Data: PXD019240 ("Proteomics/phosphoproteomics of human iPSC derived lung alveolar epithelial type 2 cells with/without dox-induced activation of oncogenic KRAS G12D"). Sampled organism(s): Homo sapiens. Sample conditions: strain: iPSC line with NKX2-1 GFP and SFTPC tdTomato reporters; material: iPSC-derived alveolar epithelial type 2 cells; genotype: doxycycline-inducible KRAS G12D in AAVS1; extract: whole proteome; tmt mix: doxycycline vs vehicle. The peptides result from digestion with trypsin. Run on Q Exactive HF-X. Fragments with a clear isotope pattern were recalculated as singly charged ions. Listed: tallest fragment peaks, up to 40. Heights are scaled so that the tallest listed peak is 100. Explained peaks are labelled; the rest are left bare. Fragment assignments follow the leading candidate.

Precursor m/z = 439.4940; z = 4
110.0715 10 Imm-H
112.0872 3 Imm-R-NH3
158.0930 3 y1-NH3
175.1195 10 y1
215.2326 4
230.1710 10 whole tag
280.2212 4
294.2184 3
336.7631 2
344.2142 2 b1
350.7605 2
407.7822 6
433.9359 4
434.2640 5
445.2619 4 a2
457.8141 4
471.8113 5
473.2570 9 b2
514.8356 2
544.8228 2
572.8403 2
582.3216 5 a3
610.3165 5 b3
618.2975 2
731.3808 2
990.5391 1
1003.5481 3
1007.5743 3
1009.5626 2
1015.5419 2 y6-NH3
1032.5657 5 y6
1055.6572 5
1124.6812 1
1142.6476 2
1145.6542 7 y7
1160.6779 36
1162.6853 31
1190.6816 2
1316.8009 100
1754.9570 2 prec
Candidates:
1) (+229.16)-NEHLQK(+229.16)ENER (firm, 99%)
Modifications: a TMT 6/10/11-plex tag on the N-terminus and a TMT 6/10/11-plex tag on K6
Elemental formula: C68[13C]8H125N21[15N]2O24
Calculated monoisotopic mass: 1753.9477 Da
Share of listed intensity explained: 24%
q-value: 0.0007